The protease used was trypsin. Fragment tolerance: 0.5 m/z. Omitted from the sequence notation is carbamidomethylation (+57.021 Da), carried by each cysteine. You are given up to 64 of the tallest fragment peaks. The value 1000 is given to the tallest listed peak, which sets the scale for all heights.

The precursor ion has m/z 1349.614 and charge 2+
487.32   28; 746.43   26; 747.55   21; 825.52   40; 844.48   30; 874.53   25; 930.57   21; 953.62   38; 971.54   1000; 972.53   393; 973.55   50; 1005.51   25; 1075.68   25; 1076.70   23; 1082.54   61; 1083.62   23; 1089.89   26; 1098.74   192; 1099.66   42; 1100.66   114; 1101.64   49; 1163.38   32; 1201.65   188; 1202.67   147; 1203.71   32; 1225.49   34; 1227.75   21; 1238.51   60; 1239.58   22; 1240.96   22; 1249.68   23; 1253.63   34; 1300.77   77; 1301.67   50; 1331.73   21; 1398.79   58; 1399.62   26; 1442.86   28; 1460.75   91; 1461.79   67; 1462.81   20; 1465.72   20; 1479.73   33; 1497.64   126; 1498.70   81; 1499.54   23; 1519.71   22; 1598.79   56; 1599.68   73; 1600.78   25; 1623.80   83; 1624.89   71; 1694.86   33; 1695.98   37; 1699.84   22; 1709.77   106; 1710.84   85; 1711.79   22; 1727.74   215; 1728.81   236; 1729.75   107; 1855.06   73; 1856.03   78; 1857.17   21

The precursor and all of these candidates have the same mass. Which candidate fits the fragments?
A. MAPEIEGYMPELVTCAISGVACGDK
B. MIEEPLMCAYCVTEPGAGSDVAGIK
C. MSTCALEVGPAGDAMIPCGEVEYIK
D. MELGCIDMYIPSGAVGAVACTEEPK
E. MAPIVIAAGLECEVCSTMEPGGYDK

Answer: B (MIEEPLMCAYCVTEPGAGSDVAGIK). Matched b and y ions: 2 for A, 21 for B, 2 for C, 3 for D and 0 for E.

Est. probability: 99%
Matched peaks:
- 487.32: y_5
- 746.43: y_8
- 844.48: b_7
- 874.53: y_10
- 953.62: y_11-H2O
- 971.54: y_11
- 972.53: y_11 13C
- 1082.54: y_12-H2O
- 1098.74: y_21++
- 1100.66: y_12
- 1101.64: y_12 13C
- 1201.65: y_13
- 1202.67: y_13 13C
- 1227.75: y_23++
- 1238.51: b_10
- 1239.58: b_10 13C
- 1300.77: y_14
- 1301.67: y_14 13C
- 1442.86: y_15-H2O
- 1460.75: y_15
- 1461.79: y_15 13C
- 1479.73: b_12-H2O
- 1497.64: b_12
- 1498.70: b_12 13C
- 1598.79: b_13
- 1623.80: y_16
- 1624.89: y_16 13C
- 1694.86: y_17
- 1695.98: y_17 13C
- 1699.84: a_14
- 1709.77: b_14-H2O
- 1710.84: b_14-H2O 13C
- 1727.74: b_14
- 1728.81: b_14 13C